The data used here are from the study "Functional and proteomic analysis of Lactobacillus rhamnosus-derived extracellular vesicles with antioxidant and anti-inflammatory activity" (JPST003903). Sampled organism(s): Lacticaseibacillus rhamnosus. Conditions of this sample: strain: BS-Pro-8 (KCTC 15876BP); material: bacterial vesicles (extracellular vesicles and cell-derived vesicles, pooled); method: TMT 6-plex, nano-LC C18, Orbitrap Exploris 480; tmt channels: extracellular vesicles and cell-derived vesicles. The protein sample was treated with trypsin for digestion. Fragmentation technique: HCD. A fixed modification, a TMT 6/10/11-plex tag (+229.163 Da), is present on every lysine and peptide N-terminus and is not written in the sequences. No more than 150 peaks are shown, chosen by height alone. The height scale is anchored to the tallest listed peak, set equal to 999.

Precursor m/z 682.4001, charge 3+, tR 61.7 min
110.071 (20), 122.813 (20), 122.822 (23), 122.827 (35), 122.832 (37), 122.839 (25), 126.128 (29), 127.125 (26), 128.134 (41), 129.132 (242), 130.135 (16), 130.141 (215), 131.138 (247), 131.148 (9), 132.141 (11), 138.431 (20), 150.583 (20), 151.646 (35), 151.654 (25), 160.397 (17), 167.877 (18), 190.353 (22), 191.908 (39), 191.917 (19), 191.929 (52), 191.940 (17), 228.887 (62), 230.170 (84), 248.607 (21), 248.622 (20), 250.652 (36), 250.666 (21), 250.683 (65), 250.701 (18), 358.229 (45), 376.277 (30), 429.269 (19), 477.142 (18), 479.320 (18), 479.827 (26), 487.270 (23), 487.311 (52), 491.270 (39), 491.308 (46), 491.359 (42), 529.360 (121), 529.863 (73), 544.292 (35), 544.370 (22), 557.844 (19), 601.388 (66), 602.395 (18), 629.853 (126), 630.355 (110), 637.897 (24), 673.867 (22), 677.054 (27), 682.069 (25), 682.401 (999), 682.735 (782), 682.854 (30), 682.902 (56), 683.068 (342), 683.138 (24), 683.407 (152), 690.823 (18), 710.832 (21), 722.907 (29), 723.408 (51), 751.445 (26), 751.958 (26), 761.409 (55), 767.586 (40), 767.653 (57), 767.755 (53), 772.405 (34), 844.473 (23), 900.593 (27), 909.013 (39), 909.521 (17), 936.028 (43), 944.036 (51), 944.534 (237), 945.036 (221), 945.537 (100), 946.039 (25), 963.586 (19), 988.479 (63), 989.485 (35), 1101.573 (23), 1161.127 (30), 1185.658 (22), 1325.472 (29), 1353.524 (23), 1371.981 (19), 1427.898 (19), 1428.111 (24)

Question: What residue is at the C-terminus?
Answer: Lysine (K)

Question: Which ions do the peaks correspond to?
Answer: 126.128 reporter; 127.125 reporter; 128.134 reporter; 129.132 reporter; 130.135 reporter; 130.141 reporter; 131.138 reporter; 131.148 reporter; 132.141 reporter isotope; 230.170 whole tag; 358.229 b1; 376.277 y1; 429.269 b2; 479.827 y5^2+; 529.360 y6^2+; 529.863 y6^2+ isotope; 544.292 b3; 544.370 y3; 601.388 y4; 602.395 y4 isotope; 682.401 parent^3+; 682.735 parent^3+ isotope; 683.068 parent^3+ 2nd isotope; 683.407 parent^3+ 3rd isotope; 722.907 b9^2+; 772.405 b5; 988.479 b7; 989.485 b7 isotope

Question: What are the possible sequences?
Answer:
1. QADVETDVKGPAK: 0.99

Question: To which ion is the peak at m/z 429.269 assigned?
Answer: The identity of the m/z 429.269 peak is b2: the first 2 residues (QA), charge 1+.